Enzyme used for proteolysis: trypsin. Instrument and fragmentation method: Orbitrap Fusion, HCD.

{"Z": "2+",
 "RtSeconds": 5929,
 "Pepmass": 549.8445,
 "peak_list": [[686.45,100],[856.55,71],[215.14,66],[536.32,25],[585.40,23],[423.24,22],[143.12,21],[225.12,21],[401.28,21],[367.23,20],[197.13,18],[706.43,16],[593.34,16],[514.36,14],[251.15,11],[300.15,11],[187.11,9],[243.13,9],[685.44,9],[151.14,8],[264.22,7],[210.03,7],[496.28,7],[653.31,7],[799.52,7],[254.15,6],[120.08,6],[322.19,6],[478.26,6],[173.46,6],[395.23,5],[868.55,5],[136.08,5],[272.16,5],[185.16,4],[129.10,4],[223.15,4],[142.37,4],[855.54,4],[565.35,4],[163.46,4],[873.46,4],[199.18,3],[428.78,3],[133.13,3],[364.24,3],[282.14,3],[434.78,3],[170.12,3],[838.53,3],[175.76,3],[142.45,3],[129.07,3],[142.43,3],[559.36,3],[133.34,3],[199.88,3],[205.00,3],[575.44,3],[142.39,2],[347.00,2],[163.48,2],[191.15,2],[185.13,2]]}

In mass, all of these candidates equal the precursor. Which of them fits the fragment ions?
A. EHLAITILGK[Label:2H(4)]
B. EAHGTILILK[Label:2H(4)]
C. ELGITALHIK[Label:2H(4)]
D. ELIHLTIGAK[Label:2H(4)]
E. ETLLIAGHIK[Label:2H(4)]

The answer is C.

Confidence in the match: near certain
Matched peaks:
* 133.13 = y1-H2O
* 151.14 = y1
* 215.14 = a2
* 223.15 = internal LH-CO
* 225.12 = b2-H2O
* 243.13 = b2
* 251.15 = internal LH
* 264.22 = y2
* 272.16 = a3
* 282.14 = b3-H2O
* 300.15 = b3
* 322.19 = internal ALH
* 364.24 = internal LHI
* 395.23 = b4-H2O
* 401.28 = y3
* 423.24 = internal TALH
* 428.78 = y8²⁺
* 496.28 = b5-H2O
* 514.36 = y4
* 585.40 = y5
* 686.45 = y6
* 799.52 = y7
* 856.55 = y8